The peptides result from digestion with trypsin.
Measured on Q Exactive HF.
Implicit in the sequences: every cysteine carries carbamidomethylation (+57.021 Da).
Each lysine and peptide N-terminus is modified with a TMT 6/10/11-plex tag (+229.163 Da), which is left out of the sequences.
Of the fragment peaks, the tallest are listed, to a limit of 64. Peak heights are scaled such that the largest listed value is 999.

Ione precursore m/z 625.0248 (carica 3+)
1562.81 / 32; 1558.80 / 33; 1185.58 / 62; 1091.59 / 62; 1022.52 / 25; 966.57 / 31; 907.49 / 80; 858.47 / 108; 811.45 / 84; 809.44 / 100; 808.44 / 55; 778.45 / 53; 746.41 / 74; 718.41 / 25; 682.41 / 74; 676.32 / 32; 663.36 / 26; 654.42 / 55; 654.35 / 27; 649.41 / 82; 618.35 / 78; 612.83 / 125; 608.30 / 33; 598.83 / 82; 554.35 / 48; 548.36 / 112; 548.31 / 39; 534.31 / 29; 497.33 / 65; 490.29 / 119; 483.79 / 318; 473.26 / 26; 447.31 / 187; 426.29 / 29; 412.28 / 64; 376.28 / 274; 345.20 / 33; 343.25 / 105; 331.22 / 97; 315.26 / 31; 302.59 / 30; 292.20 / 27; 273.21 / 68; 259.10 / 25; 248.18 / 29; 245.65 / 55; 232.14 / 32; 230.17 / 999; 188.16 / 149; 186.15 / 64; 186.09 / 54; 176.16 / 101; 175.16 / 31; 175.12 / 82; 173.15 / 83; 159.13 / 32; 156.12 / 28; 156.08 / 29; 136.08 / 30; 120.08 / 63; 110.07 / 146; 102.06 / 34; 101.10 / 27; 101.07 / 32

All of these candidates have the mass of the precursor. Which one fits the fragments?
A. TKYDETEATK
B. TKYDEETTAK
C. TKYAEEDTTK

B (TKYDEETTAK).

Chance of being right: 99%
Peak assignments: 102.06 imm. E | 136.08 imm. Y | 230.17 whole tag | 331.22 b1 | 376.28 y1 | 447.31 y2 | 483.79 b4^2 | 548.31 b5^2 | 548.36 y3 | 612.83 b6^2 | 649.41 y4 | 654.35 b7-H2O^2 | 663.36 b7^2 | 778.45 y5 | 907.49 y6 | 966.57 b4 | 1022.52 y7 | 1185.58 y8